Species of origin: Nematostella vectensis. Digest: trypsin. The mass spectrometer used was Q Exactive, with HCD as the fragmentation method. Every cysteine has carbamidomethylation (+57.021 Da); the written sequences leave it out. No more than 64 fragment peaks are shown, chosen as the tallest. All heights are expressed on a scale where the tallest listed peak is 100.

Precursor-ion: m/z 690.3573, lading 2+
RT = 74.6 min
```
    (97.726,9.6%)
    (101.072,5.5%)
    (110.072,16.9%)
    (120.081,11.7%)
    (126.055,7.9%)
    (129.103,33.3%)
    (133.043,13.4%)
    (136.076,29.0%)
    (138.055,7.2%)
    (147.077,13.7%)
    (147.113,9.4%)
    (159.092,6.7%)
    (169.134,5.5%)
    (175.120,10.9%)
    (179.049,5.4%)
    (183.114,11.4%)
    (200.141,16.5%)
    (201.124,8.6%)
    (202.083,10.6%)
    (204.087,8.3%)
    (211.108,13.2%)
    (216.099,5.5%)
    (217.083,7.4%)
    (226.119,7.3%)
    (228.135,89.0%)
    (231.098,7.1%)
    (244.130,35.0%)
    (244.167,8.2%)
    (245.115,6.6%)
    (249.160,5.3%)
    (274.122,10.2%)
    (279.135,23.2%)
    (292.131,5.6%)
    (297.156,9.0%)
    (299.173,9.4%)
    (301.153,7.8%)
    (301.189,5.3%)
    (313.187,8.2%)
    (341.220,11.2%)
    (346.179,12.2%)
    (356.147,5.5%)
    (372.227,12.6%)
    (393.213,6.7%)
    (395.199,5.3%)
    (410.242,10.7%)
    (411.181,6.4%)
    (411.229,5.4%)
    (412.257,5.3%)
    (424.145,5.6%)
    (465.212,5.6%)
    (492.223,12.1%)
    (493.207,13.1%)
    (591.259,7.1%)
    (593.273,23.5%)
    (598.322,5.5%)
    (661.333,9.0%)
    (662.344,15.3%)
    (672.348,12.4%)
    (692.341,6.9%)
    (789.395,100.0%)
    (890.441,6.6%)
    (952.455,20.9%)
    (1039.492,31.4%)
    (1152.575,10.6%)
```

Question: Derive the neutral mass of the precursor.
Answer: That works out to 1378.700 Da: (m/z − 1.00728) × 2.

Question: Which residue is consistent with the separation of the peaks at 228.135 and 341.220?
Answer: Spacing 113.085 -> leucine or isoleucine (L/I), residue mass 113.084.

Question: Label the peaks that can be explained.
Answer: 147.113: y1, 492.223: y4, 593.273: y5, 692.341: y6, 789.395: y7, 395.199: y7^2, 952.455: y8, 1039.492: y9, 1152.575: y10, 228.135: b2, 341.220: b3, 129.103: y1-18, 211.108: b2-17, 410.242: b4-18, 411.229: b4-17, 200.141: a2, 183.114: IS-18 internal, 201.124: IS internal, 101.072: imm(Q), 133.043: imm(C(cam)), 136.076: imm(Y)

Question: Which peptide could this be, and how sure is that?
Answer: LNISYPVTGCQK
Probability: 0.99

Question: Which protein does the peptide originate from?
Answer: 40S ribosomal protein S6 (NEMVEDRAFT_v1g245093, A7SGC3), residues 3 to 14.

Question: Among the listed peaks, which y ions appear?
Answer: y1, y4, y5, y6, y7, y8, y9 and y10.

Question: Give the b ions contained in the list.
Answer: b2 and b3.

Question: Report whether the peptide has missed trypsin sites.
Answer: None.